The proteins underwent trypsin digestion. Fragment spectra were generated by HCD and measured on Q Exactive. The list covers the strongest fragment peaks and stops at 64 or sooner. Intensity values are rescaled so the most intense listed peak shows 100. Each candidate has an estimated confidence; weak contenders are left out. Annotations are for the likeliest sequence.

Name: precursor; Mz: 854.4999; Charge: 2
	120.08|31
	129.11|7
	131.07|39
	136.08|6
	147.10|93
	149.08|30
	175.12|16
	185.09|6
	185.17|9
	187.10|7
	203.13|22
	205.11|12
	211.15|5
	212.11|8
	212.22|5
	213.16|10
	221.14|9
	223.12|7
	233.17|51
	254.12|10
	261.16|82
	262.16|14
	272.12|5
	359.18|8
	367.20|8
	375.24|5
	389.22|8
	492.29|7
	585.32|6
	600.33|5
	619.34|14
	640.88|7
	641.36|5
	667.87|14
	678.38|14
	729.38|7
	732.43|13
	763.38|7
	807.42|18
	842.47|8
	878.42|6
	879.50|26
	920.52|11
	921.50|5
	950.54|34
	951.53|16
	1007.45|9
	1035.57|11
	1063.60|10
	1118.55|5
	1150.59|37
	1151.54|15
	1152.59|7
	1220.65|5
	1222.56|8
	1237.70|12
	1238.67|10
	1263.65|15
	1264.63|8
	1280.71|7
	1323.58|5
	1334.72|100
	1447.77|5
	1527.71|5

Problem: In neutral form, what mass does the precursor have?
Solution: A neutral mass of 1706.985 Da follows from (m/z − 1.00728) × 2.

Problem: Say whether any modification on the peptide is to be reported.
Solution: None to report.

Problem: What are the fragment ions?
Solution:
  175.12 y1 +R
  619.34 y5
  732.43 y6 +L
  879.50 y7 +F
  950.54 y8 +A
  1237.70 y11 +SSI
  1334.72 y12 +P
  667.87 y12^2+
  261.16 b2 +IF
  1220.65 y11-17
  233.17 a2
  211.15 internal IP
  120.08 imm F

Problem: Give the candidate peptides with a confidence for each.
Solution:
1) IFIPSSIAFLTTLER, 0.99

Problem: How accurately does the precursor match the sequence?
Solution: We calculate m/z 854.4876, so the error is +14.4 ppm.

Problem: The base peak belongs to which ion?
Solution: Peak at m/z 1334.72, assigned y12: the last 12 residues (PSSIAFLTTLER), charge 1+.